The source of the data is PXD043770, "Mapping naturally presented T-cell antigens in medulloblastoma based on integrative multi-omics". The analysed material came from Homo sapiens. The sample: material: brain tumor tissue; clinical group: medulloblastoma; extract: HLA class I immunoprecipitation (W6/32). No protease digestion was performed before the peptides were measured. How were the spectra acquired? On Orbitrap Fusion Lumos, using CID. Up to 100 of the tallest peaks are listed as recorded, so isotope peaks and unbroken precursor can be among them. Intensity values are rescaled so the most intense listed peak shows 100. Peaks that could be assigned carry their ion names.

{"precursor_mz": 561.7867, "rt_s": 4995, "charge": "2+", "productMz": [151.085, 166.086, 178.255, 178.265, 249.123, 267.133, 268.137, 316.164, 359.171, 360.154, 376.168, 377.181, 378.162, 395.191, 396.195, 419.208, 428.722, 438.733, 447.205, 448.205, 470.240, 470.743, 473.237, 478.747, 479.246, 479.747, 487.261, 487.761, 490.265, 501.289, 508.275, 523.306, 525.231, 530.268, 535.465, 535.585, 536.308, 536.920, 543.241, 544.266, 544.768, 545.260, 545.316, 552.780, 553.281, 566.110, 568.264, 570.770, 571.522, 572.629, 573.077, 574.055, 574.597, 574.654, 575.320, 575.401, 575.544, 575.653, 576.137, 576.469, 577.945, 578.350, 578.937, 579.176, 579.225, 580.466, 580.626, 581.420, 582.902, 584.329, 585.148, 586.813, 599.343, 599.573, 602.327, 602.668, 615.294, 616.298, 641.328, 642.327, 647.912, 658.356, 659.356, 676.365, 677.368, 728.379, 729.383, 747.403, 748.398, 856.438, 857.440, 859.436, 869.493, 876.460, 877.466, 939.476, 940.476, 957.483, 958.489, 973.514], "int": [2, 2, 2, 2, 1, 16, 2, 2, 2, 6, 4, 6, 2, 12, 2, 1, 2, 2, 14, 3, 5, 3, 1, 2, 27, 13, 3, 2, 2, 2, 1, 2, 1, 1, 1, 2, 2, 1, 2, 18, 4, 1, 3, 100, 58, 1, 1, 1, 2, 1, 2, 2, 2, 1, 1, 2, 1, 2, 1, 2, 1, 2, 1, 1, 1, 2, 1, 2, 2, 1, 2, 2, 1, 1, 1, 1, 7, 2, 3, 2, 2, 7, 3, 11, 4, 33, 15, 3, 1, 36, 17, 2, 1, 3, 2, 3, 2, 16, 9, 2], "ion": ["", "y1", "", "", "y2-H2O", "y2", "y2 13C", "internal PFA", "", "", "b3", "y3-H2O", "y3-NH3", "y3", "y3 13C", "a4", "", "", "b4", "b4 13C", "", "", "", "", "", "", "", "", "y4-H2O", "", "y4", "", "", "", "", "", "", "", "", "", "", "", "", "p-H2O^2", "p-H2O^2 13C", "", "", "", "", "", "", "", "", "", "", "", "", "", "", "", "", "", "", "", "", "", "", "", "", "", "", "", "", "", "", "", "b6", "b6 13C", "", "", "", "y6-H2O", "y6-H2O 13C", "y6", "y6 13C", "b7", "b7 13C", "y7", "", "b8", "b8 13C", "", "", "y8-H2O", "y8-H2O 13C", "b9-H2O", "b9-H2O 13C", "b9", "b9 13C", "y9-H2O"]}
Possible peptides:
1. MPFAPAIQTF: 99%
Modifications: none
Calculated monoisotopic mass: 1121.5580 Da
Mass error: +0.8 ppm
Matched intensity: 70%
Backbone bonds with an ion: 6 of 9
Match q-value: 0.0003